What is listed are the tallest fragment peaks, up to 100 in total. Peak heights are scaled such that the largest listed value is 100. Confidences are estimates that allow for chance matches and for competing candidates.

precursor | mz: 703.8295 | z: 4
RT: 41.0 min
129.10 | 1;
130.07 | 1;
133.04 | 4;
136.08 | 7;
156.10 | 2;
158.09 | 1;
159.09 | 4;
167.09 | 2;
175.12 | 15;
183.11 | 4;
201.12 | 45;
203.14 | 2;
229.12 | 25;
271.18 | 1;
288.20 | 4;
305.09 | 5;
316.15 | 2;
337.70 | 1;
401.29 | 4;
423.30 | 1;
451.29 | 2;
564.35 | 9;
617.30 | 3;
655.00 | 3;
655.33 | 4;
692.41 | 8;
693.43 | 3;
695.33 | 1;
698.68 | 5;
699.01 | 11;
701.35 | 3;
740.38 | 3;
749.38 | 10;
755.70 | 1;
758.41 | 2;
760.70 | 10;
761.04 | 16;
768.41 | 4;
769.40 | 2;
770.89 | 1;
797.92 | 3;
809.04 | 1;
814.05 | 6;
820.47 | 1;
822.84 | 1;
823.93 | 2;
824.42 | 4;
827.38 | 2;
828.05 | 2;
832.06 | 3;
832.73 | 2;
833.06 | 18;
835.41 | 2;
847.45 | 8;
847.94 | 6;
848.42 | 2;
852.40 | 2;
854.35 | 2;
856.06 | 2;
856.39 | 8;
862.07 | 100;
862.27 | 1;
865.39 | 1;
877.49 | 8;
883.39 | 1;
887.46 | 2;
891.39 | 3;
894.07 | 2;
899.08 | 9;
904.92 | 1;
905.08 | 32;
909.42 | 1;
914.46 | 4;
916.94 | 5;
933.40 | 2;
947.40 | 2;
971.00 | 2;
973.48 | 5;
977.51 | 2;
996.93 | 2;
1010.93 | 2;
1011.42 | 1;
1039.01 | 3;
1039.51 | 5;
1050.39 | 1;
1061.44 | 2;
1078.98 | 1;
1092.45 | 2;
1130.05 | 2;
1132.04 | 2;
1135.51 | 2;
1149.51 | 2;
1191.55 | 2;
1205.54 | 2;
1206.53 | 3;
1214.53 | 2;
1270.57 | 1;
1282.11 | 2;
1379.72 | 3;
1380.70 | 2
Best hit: unknown
Neutral mass: 2811.289 Da

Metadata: The analysed material came from Homo sapiens. Experimental condition: material: lens fiber cells; extract: urea-insoluble fraction. Protease used: trypsin. Instrument and fragmentation method: Q Exactive, HCD.